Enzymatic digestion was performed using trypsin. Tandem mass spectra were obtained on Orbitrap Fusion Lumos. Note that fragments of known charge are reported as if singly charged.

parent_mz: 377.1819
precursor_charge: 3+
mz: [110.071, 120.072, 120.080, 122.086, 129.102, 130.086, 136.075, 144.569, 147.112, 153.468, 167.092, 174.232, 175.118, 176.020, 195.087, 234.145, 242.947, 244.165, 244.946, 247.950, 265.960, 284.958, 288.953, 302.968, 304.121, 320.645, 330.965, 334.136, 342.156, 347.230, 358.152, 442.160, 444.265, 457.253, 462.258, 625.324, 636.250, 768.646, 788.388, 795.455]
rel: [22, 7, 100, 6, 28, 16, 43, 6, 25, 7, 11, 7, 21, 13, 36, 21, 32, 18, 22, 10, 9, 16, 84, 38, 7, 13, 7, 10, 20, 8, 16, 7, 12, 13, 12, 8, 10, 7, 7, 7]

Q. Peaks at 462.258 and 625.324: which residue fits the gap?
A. The gap amounts to 163.066; the matching residue is tyrosine (Y) at residue mass 163.063.

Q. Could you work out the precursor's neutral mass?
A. 1128.524 Da = 3 × (m/z − 1.00728).

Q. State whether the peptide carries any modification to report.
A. No reportable modification.

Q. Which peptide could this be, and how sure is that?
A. FGHYYDLSK
P(correct): 99%

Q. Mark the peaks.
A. 110.071 imm(H); 120.080 imm(F); 129.102 y1-H2O; 130.086 y1-NH3; 136.075 imm(Y); 147.112 y1; 234.145 y2; 342.156 b3; 347.230 y3; 358.152 GHY internal; 442.160 YYD internal; 462.258 y4; 625.324 y5; 788.388 y6

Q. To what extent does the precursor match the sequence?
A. Error in ppm: -0.1 (calculated m/z 377.1819).